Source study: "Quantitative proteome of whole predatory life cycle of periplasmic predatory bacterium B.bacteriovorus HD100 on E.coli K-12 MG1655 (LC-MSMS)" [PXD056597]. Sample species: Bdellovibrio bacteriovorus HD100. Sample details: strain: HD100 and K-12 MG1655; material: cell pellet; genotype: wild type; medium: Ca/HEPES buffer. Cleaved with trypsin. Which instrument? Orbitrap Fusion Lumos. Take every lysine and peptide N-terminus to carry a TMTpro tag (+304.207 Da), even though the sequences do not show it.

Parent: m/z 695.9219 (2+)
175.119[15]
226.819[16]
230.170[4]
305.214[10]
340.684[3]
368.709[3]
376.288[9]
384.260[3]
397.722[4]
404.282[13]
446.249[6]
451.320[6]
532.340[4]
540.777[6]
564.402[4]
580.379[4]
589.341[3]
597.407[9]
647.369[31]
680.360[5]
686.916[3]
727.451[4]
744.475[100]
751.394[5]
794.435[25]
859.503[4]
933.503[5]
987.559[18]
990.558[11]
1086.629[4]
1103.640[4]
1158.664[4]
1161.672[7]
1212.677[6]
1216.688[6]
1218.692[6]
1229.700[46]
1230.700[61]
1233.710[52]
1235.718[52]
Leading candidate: VGADFPVILR (0.99)
Elemental formula: C59[13C]7H108N14[15N]2O16
Precursor mass error: -0.9 ppm
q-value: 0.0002
Precursor neutral mass: 1389.829 Da
Residues whose order the peaks leave open: G2-A3, P6-V7
Annotated peaks: [(744.475, "y6"), (647.369, "b4"), (794.435, "b5"), (987.559, "y9"), (175.119, "y1"), (404.282, "b1"), (990.558, "b7"), (305.214, "whole tag"), (597.407, "y5"), (376.288, "a1"), (727.451, "y6-NH3"), (580.379, "y5-NH3"), (532.340, "b3"), (1103.640, "b8"), (859.503, "y7"), (384.260, "y3-NH3"), (686.916, "precursor-H2O(2+)")]